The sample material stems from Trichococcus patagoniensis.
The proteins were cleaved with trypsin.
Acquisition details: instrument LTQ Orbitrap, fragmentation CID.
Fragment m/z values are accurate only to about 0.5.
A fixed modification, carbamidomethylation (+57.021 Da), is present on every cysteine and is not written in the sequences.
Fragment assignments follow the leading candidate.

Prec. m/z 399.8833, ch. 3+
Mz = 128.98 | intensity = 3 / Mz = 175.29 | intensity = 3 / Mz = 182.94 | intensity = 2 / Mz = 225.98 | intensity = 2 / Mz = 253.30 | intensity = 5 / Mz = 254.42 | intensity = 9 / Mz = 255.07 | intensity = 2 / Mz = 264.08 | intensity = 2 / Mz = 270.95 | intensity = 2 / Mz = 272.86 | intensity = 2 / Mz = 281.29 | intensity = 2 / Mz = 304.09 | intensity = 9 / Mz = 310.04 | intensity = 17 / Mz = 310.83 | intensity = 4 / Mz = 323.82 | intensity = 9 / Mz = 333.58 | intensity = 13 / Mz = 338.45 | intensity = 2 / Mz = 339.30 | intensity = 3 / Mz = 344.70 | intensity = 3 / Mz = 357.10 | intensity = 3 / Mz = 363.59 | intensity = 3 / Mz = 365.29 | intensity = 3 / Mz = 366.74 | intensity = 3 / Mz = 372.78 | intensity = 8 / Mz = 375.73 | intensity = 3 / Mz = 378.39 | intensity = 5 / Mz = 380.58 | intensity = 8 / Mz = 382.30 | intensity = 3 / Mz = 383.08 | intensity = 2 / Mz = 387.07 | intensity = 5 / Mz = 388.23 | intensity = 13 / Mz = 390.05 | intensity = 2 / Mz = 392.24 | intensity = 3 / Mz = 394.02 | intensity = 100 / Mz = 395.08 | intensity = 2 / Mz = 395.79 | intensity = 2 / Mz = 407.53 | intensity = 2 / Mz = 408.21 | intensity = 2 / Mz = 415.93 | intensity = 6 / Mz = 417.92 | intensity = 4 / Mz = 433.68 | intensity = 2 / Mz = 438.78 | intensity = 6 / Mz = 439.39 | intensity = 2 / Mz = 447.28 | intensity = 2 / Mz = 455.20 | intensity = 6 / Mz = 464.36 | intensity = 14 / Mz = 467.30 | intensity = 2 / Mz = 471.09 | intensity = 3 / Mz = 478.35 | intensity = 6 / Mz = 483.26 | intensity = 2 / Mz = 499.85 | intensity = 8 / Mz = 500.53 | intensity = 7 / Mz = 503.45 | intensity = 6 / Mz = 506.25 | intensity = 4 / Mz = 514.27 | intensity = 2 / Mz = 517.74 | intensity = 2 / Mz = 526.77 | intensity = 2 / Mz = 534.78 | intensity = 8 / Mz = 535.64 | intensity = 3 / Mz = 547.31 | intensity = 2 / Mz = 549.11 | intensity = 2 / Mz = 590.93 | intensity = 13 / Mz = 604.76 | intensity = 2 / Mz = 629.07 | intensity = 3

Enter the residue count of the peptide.
Residue count: 11.

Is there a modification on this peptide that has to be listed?
No.

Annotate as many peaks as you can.
| m/z | ion |
|---|---|
| 304.09 | y2+ |
| 310.04 | y8+++ |
| 323.82 | y5++ |
| 333.58 | y9+++ |
| 380.58 | y6++ |
| 394.02 | p-H2O+++ |
| 464.36 | y8++ |

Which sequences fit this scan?
QAAPALGREER (99%)

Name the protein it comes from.
Cell division protein ZapA (C8U37_109130, A0A2T5IKL0), residues 44 to 54.

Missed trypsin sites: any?
1, located after R8.

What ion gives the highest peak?
At m/z 394.02 the ion is p-H2O+++, which denotes the whole peptide after loss of water.